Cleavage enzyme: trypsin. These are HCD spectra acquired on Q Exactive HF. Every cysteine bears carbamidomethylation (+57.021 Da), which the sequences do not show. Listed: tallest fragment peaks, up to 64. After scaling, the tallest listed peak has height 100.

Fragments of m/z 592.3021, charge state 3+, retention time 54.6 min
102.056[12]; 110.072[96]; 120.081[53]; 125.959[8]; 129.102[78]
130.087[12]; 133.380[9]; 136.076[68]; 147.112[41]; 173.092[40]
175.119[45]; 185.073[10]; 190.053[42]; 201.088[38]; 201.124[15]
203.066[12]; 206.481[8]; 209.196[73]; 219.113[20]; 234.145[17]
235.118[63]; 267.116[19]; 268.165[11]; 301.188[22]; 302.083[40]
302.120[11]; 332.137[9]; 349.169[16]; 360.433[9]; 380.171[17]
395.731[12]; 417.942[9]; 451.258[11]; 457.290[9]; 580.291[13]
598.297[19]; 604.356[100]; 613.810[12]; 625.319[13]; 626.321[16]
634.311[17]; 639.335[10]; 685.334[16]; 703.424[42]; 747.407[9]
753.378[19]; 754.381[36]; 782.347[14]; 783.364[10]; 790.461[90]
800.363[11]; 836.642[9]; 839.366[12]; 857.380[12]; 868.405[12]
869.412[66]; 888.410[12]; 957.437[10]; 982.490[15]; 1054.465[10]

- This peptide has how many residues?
  16 residues in total.

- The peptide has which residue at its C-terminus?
  Lysine (K)

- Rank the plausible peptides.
  HPYSLSDGQSVFRPGK [confident]

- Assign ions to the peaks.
  * 147.112 = y1
* 301.188 = y3
* 457.290 = y4
* 604.356 = y5
* 703.424 = y6
* 790.461 = y7
* 395.731 = y7^2
* 235.118 = b2
* 598.297 = b5
* 685.334 = b6
* 800.363 = b7
* 857.380 = b8
* 129.102 = y1-H2O
* 130.087 = y1-NH3
* 380.171 = b3-H2O
* 580.291 = b5-H2O
* 782.347 = b7-H2O
* 839.366 = b8-H2O
* 1054.465 = b10-H2O
* 201.124 = int(SL)
* 203.066 = int(SD)
* 110.072 = imm. H
* 120.081 = imm. F
* 136.076 = imm. Y

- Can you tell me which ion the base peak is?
  Ion: y5. m/z: 604.356. Corresponds to the last 5 residues (FRPGK), charge 1+.